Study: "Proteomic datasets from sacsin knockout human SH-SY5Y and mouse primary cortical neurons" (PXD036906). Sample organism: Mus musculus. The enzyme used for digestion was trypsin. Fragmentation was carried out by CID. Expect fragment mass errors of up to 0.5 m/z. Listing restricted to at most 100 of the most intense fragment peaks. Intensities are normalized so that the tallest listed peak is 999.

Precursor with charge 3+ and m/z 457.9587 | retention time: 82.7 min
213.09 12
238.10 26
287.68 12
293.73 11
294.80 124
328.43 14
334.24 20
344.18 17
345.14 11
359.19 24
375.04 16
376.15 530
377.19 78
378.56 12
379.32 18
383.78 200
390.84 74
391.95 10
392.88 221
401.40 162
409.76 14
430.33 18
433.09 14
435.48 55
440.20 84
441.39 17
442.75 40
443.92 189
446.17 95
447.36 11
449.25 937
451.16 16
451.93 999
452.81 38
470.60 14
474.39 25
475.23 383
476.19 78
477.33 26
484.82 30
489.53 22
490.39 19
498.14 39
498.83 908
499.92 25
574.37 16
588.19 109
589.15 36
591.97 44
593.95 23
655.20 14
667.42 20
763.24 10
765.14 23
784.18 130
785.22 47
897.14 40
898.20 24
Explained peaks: y1 376.15; y2 475.23; y2^2 238.10; y3 588.19; y3^2 294.80; b5 784.18; b5^2 392.88; b6 897.14; b6^2 449.25; b7^2 498.83; b5-H2O^2 383.78; b6-H2O^2 440.20; precursor-H2O^3 451.93; y1 iso1 377.19; y2 iso1 476.19; y3 iso1 589.15; b5 iso1 785.22; b6 iso1 898.20
Best match: (tmt)-ETPVQIVK(tmt) [65%]
Neutral mass: 1370.854 Da